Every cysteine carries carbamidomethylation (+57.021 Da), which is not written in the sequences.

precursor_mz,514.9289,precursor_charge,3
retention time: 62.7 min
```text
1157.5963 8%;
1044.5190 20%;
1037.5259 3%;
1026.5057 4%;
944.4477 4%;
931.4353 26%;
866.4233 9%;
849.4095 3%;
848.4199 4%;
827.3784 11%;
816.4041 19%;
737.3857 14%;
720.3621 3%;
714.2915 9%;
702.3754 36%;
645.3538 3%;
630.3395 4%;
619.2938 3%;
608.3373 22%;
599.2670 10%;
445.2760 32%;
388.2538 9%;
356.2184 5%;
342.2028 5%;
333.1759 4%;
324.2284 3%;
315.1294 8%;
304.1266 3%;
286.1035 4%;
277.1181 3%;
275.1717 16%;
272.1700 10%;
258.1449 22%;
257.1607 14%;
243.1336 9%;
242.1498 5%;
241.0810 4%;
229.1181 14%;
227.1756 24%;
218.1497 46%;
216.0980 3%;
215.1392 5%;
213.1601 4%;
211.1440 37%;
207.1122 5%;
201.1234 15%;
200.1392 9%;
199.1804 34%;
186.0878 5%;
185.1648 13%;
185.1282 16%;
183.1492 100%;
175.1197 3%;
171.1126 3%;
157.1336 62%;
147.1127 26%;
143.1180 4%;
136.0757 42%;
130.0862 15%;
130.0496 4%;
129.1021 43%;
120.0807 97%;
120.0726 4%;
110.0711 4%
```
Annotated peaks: 147.1127 (y1 +K), 275.1717 (y2 +Q), 388.2538 (y3 +L), 445.2760 (y4 +G), 608.3373 (y5 +Y), 737.3857 (y6 +E), 866.4233 (y7 +E), 227.1756 (b2 +II), 356.2184 (b3 +E), 129.1021 (y1-H2O), 130.0862 (y1-NH3), 257.1607 (y2-H2O), 258.1449 (y2-NH3), 720.3621 (y6-NH3), 848.4199 (y7-H2O), 199.1804 (a2), 120.0807 (F immonium), 136.0757 (Y immonium)
Best candidate: IIESSFEEYGLQK
Conf.: secure, 99%
Alternative assignments: nothing close
Molecular formula: C70H107N15O24
Mass error: +2.3 ppm
Share of listed intensity explained: 43%
Species: Helicobacter pylori
Residues the ladder does not order: S4-F6

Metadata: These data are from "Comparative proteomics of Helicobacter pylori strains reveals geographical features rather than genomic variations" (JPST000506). Proteolytic enzyme: trypsin.